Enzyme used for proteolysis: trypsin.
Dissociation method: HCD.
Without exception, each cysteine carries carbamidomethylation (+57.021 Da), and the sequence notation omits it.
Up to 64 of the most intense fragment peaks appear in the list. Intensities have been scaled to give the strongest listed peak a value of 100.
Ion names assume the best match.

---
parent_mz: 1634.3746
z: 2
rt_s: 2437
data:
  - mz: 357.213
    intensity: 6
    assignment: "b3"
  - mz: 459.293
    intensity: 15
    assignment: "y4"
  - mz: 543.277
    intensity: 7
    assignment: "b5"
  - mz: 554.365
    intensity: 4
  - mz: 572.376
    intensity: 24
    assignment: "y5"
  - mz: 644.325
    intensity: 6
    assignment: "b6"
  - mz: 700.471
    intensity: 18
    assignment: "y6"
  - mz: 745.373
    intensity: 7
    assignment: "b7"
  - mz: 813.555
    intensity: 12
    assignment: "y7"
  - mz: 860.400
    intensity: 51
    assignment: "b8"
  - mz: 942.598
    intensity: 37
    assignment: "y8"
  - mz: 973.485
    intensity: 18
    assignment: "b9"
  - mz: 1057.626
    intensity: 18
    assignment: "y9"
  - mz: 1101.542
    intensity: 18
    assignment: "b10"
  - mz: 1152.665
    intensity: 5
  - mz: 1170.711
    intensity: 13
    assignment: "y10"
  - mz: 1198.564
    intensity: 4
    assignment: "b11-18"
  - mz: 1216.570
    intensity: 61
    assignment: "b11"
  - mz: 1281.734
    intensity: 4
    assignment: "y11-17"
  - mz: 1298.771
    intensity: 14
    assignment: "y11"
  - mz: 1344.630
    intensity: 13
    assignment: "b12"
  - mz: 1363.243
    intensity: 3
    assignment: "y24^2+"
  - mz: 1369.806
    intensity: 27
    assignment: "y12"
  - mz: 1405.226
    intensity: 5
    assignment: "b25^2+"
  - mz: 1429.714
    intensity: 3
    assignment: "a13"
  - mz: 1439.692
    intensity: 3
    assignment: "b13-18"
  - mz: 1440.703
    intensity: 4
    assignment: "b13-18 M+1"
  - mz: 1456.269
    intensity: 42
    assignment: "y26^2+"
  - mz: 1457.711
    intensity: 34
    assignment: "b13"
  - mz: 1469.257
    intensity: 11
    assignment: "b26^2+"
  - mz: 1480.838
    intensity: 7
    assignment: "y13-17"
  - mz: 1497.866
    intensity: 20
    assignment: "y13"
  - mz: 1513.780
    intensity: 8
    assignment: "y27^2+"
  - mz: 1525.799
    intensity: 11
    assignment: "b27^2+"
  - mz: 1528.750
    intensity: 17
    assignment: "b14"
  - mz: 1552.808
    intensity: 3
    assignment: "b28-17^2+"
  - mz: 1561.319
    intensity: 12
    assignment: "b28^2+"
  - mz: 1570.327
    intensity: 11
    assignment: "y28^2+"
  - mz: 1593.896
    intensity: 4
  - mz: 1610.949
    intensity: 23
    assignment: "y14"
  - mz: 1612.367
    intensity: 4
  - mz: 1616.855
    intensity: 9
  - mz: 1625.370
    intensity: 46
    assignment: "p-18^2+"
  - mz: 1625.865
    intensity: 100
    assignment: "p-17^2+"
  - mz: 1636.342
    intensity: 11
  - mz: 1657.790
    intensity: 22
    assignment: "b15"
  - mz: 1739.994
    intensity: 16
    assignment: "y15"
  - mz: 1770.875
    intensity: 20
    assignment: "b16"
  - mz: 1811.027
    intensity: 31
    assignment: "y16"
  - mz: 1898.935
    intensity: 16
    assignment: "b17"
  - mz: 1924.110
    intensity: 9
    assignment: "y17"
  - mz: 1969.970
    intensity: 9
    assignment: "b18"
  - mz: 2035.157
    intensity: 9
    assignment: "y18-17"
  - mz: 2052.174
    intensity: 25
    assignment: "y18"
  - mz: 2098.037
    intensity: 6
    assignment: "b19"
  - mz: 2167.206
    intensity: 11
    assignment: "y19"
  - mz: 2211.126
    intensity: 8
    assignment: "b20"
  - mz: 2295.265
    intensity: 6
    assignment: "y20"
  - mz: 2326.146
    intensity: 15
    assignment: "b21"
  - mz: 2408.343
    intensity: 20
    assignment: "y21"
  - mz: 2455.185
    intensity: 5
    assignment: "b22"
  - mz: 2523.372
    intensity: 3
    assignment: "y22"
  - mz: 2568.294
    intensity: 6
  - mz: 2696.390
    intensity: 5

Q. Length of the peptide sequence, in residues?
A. Number of residues: 29.

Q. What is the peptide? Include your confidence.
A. KLDGETTDLQDQIAELQAQIDELKLQLAK
Confidence: 99%